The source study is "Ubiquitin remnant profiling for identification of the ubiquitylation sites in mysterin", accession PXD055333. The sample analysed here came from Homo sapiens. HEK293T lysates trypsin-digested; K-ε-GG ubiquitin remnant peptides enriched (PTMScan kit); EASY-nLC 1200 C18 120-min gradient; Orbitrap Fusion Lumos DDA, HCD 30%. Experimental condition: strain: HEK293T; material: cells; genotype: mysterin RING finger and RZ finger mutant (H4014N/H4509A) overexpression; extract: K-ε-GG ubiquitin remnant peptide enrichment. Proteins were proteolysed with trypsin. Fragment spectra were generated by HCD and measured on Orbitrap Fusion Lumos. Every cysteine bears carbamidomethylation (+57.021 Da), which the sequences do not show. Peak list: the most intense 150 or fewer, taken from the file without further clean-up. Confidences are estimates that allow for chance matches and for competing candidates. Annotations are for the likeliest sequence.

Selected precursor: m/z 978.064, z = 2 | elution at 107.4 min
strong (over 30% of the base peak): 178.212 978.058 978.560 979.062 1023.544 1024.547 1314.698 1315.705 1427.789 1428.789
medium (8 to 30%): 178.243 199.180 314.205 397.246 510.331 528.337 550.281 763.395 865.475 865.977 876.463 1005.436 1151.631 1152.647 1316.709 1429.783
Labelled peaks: 978.560 (parent^2 isotope), 1314.698 (y10), 1315.705 (y10 isotope), 978.058 (parent^2), 979.062 (parent^2 2nd isotope), 1023.544 (y8), 1428.789 (y11 isotope), 1427.789 (y11), 1024.547 (y8 isotope), 1151.631 (y9), 550.281 (y4), 397.246 (b4-H2O), 1429.783 (y11 2nd isotope), 528.337 (b5), 1316.709 (y10 2nd isotope), 876.463 (y7), 199.180 (a2), 763.395 (y6), 510.331 (b5-H2O), 314.205 (b3)
Potential peptides:
* LISTLIYKFLNVPMFR (very high)
Modifications: none | Elemental formula: C95H151N21O21S | Theoretical neutral mass: 1954.1114 Da | Explained intensity: 83% | Bond coverage: 8 of 15 | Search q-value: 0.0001 | From protein: Exportin-1 (XPO1, O14980) | Taxon: Homo sapiens | Observed mass: 1954.113 Da